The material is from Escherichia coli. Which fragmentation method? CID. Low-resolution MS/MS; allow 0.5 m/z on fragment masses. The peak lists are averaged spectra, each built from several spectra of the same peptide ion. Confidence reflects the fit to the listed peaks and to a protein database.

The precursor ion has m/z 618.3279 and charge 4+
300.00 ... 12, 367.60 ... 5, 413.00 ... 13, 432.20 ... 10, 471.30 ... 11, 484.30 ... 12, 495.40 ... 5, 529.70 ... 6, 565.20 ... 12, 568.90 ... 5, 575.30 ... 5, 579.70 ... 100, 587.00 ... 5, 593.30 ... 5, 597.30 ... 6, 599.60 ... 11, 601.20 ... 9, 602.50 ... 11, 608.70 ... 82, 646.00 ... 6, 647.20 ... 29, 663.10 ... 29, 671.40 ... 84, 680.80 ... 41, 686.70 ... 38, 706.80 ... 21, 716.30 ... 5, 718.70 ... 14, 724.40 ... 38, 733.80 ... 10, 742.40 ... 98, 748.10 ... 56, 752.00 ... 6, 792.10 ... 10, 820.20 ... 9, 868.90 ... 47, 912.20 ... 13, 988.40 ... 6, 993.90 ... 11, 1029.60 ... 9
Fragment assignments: 300.00 [b3], 367.60 [b7++], 413.00 [b4], 484.30 [b5], 495.40 [y13+++], 529.70 [b11++], 565.20 [b12++], 579.70 [y16+++], 608.70 [y17+++], 647.20 [b6], 671.40 [y11++], 686.70 [y19+++], 706.80 [y12++], 716.30 [b7-H2O], 724.40 [y20+++], 742.40 [y13++], 748.10 [y21+++], 792.10 [y14++], 820.20 [y15++], 868.90 [y16++], 912.20 [y17++], 993.90 [y18++], 1029.60 [y19++]
Likeliest peptide: DLALAYSPGVAAPC[Carbamidomethyl]LEIEKDPLK
Match probability: 99%
Lower-ranked matches: nothing close
Modified residues: carbamidomethylation on C14 | Matched intensity: 79% | Bond coverage: 11 of 22 | Species: Escherichia coli | Residues the ladder does not order: D1-L2, P13-K23